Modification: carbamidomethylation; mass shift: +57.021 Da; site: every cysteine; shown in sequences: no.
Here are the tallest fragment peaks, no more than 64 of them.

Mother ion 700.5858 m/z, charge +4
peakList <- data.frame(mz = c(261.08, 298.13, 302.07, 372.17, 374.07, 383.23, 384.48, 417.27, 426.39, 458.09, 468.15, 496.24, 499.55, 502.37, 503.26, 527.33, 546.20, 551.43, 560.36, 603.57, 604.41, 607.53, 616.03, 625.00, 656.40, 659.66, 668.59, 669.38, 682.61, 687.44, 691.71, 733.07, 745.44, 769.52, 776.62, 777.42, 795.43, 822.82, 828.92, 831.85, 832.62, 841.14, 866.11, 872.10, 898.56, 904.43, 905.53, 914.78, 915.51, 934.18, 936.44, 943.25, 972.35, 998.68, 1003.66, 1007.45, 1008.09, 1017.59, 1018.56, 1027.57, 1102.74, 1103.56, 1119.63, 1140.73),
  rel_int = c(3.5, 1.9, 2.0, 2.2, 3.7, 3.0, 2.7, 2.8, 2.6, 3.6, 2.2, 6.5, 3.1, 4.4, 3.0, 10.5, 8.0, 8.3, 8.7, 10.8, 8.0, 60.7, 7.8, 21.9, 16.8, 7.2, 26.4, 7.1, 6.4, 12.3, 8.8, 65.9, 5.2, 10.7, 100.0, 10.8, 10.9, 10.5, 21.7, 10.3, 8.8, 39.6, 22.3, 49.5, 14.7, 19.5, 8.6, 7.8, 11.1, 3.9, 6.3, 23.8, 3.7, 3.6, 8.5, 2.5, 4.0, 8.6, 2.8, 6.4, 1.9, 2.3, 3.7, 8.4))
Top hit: GEETNRVEGFESGADDYIVKPFSPR 99%
Elemental formula: C122H183N33O43
Theoretical neutral mass: 2798.3148 Da
Intensity explained: 55%
Bond coverage: 10 of 24
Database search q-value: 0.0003
Ion assignments:
603.57	y5
733.07	y13(2+)
776.62	y14(2+)
841.14	y15(2+)
943.25	y17(2+)
795.43	y21(3+)
828.92	y22(3+)
872.10	y23(3+)
417.27	b4
687.44	b6
915.51	b8
972.35	b9
1119.63	b10
560.36	b10(2+)
625.00	b11(2+)
668.59	b12(2+)
298.13	b3-18
769.52	b7-17
898.56	b8-17

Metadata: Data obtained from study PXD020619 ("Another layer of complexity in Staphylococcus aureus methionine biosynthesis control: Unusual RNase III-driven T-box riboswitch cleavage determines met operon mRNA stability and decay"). The sample analysed here came from Staphylococcus aureus subsp. aureus str. Newman. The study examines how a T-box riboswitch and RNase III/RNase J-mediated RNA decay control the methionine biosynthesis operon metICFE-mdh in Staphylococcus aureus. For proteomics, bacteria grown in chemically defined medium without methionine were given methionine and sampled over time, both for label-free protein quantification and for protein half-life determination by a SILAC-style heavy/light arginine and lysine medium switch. Sample details: strain: Newman; material: cells; medium: chemically defined medium without methionine; treatment: methionine addition after methionine deprivation; dose: 10 mM methionine. Protease for the digest: trypsin. Fragment masses are of low resolution, good to about 0.5 m/z.